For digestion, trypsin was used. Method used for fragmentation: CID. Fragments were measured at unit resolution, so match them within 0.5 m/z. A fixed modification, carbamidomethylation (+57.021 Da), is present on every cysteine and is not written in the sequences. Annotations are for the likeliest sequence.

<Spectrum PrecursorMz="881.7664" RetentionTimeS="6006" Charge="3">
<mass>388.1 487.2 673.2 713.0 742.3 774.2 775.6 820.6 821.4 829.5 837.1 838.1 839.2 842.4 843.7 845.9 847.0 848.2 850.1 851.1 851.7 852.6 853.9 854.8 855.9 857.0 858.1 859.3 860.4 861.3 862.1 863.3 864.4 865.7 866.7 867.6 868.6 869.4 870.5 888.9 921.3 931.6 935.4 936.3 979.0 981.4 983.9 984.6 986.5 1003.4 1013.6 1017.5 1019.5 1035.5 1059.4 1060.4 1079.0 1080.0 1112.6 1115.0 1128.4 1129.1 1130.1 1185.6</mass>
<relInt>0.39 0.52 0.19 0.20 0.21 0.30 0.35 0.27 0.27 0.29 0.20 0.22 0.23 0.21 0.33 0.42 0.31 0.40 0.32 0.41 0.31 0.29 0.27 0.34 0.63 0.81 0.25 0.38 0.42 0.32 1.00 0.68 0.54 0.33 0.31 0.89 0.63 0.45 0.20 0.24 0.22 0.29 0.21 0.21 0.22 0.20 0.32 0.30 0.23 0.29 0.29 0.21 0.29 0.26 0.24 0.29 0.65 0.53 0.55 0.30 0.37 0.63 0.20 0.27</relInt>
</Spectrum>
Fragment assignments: none
Rank 1: none found